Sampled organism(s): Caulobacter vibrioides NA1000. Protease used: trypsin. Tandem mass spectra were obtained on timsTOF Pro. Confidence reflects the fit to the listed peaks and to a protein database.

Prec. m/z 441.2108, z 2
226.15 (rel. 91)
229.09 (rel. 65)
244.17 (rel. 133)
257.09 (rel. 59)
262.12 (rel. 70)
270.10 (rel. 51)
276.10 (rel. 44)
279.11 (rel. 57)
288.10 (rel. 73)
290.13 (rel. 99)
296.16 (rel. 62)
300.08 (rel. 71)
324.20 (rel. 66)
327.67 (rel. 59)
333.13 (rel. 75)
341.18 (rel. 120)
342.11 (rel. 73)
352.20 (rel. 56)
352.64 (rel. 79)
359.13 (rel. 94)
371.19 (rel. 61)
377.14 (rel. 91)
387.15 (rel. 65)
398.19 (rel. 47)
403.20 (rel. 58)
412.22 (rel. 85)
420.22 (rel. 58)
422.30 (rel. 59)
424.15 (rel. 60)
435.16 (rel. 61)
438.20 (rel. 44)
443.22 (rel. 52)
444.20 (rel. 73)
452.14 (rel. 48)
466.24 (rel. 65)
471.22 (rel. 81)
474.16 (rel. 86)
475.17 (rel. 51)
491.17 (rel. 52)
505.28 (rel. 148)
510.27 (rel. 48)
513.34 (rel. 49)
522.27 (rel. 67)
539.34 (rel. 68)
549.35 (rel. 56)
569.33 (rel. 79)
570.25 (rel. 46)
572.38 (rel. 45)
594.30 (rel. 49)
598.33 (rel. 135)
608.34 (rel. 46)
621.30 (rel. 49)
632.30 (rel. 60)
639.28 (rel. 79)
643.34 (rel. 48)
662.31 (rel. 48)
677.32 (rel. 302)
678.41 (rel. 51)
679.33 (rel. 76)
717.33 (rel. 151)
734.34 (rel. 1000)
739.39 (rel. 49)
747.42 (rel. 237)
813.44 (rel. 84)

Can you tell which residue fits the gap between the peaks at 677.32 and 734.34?
The distance between the peaks is 57.02, which fits the residue mass of glycine (G), 57.02.

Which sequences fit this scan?
FGGDFNPK (high, 98%)

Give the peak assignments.
226.15 is y(2)-H2O; 244.17 is y(2); 262.12 is b(3); 341.18 is y(3)-NH3; 359.13 is b(4)-H2O; 377.14 is b(4); 505.28 is y(4); 677.32 is y(6); 734.34 is y(7)

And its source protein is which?
TonB-dependent receptor (CCNA_00615, A0A0H3C5V2), residues 645 to 652.